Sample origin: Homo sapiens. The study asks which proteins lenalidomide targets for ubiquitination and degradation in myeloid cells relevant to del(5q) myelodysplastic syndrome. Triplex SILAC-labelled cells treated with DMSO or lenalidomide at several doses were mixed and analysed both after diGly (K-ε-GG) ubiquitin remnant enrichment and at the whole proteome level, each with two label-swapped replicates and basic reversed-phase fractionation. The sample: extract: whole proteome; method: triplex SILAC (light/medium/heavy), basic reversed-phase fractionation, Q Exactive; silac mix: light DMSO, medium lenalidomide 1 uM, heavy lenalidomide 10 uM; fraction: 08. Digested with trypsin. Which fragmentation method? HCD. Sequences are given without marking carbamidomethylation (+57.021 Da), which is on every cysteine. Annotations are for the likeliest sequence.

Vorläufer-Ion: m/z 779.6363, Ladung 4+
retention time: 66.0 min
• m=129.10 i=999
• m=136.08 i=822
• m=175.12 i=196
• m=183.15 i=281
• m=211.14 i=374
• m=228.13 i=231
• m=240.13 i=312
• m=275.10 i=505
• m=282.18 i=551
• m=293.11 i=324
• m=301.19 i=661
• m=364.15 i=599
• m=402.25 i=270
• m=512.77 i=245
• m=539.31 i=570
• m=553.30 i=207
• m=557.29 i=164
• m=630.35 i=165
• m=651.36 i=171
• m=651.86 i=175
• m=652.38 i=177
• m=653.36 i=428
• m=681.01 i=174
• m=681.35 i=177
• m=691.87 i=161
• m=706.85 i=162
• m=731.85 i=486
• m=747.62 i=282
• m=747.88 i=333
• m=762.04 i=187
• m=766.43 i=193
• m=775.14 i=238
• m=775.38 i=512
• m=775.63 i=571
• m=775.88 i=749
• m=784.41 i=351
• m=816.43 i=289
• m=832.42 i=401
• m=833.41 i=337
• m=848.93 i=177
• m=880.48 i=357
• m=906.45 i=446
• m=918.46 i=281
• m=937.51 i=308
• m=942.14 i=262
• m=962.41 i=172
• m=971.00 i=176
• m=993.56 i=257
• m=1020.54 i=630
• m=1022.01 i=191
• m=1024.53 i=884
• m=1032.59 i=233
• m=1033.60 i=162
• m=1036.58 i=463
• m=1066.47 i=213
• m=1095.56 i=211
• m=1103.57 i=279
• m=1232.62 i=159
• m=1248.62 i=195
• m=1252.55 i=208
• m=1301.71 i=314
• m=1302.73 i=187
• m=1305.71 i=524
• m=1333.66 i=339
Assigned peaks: 136.08 -> imm. Y | 175.12 -> y1 | 275.10 -> b2-H2O | 293.11 -> b2 | 364.15 -> b3 | 402.25 -> y3 | 539.31 -> y4 | 681.01 -> y16^3 | 766.43 -> y6 | 775.38 -> parent-NH3^4 | 775.63 -> parent-NH3^4 13C | 775.88 -> parent-NH3^4 13C2 | 784.41 -> y12^2 | 832.42 -> y20^3 | 848.93 -> y13^2 | 880.48 -> y7 | 906.45 -> y14^2 | 962.41 -> b8 | 993.56 -> y8
Sequence: [+42.0106]-SYAEKPDEITKDEWMEKLNNLHVQR, probability 99%
Mods: acetylation on the N-terminus
Molecular formula: C136H211N37O45S
Matched intensity: 35%
From protein: Glucose-induced degradation protein 8 homolog (GID8, Q9NWU2)
Location: 2-26
Protein's organism: Homo sapiens
Precursor neutral mass: 3114.516 Da
Order not fixed by the main ion series: S1-Y2, E4-K5, P6-E8, T10-K11, W14-K17, N20-L21, V23-Q24